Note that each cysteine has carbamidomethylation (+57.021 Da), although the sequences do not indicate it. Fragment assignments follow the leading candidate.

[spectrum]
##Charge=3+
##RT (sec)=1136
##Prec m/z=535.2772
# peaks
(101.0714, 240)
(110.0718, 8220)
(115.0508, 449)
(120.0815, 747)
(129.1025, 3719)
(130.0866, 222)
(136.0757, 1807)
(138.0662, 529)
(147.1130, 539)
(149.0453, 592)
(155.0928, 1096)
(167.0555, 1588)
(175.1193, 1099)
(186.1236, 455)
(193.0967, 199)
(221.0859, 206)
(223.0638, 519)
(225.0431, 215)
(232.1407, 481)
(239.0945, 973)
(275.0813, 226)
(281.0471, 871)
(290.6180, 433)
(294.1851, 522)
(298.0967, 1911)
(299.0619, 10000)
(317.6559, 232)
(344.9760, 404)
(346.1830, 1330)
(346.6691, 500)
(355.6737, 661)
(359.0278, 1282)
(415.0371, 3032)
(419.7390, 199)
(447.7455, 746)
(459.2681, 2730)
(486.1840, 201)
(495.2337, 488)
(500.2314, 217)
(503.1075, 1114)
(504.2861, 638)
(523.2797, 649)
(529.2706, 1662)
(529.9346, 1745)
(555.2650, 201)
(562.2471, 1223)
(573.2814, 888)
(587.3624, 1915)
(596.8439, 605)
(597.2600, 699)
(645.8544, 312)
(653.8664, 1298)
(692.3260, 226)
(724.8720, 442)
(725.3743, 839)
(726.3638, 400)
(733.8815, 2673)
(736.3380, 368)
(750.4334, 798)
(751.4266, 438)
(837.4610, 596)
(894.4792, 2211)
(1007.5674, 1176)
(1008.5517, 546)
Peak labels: 175.1193 y1 +R | 232.1407 y2 +G | 346.1830 y3 +N | 459.2681 y4 +I | 587.3624 y5 +K | 294.1851 y5++ | 750.4334 y6 +Y | 837.4610 y7 +S | 894.4792 y8 +G | 447.7455 y8++ | 1007.5674 y9 +L | 504.2861 y9++ | 596.8439 y11++ +GK | 653.8664 y12++ +N | 733.8815 y13++ +C | 298.0967 b2 +HC | 597.2600 b5 +NGK | 355.6737 b6++ +L | 573.2814 b10++ | 724.8720 y13-H2O++ | 725.3743 y13-NH3++ | 290.6180 b5-NH3++ | 692.3260 b6-H2O | 346.6691 b6-H2O++ | 500.2314 b9-H2O++ | 529.2706 precursor-H2O+++ | 186.1236 GK internal | 275.0813 CN internal | 110.0718 imm. H | 136.0757 imm. Y
Likeliest peptide: HCNGKLGSYKINGR (0.99)
Modifications: only the fixed ones
Theoretical neutral mass: 1602.8049 Da
Backbone bonds with an ion: 12 of 13
Protein match: Egl nine homolog 1 (EGLN1, Q9GZT9)
Observed mass: 1602.810 Da
Residues the ladder does not order: G4-K5

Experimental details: organism=Homo sapiens. Cleavage enzyme: trypsin. The spectra were recorded with HCD fragmentation.